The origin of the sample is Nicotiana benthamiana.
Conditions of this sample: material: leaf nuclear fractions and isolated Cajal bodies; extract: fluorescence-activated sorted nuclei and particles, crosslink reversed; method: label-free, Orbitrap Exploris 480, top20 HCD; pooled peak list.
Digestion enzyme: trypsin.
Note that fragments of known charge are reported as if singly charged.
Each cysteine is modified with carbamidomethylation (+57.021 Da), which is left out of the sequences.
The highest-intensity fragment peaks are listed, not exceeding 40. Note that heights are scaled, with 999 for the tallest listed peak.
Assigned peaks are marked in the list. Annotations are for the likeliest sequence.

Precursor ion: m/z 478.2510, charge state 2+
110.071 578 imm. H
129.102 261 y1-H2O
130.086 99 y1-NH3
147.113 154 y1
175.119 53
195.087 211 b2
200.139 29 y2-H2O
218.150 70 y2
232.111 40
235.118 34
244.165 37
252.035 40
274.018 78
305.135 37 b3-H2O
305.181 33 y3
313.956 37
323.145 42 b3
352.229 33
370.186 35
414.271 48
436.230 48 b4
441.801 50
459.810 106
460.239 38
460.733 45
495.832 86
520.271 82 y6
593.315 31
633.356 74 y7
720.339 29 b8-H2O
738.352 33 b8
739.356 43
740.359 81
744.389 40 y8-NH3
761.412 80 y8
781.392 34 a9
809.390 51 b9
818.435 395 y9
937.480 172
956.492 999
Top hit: HGQLGTGSAK
How sure: confident
Modifications: none; Chemical formula: C39H66N14O14; Precursor mass error: -0.9 ppm; Intensity explained: 53%; Bond coverage: 7 of 9; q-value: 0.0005; Neutral mass: 954.487 Da; Stretches of unproven order: G5-G7